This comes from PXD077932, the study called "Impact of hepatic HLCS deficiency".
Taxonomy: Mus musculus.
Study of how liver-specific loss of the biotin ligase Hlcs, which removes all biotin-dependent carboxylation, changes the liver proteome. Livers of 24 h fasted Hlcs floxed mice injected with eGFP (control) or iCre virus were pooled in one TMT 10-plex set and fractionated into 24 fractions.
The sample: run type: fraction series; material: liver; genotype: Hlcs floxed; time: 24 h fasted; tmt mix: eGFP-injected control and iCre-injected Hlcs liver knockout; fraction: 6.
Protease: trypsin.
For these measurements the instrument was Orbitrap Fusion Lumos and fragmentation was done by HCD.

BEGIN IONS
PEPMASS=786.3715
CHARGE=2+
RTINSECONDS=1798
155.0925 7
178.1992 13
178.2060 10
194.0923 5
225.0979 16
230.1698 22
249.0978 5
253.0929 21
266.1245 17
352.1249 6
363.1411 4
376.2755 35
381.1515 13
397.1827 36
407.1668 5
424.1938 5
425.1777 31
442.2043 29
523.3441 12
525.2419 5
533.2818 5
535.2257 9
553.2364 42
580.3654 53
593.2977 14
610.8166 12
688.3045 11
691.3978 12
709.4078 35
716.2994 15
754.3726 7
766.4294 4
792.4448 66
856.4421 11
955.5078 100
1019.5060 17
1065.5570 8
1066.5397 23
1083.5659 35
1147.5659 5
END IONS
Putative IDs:
1. TADHQYM[+15.9949]EGFK[+229.1629] (99%)
Elemental formula: C66[13C]4H103N16[15N]O22S
Theoretical neutral mass: 1570.7289 Da
Precursor mass error: -0.3 ppm
Source protein: Hsp90 co-chaperone Cdc37 (Cdc37, Q61081)
Location: 244-254
Organism: Mus musculus
Order not fixed by the main ion series: T1-H4
Fragment assignments: 230.1698 [intact tag], 376.2755 [y1], 381.1515 [DHQ internal], 397.1827 [a4], 407.1668 [b4-H2O], 425.1777 [b4], 523.3441 [y2], 525.2419 [a5], 535.2257 [b5-H2O], 553.2364 [b5], 580.3654 [y3], 688.3045 [a6], 691.3978 [y4-H2O], 709.4078 [y4], 716.2994 [b6], 754.3726 [precursor-CH4SO^2+], 792.4448 [y5-CH4SO], 856.4421 [y5], 955.5078 [y6-CH4SO], 1019.5060 [y6], 1083.5659 [y7-CH4SO], 1147.5659 [y7]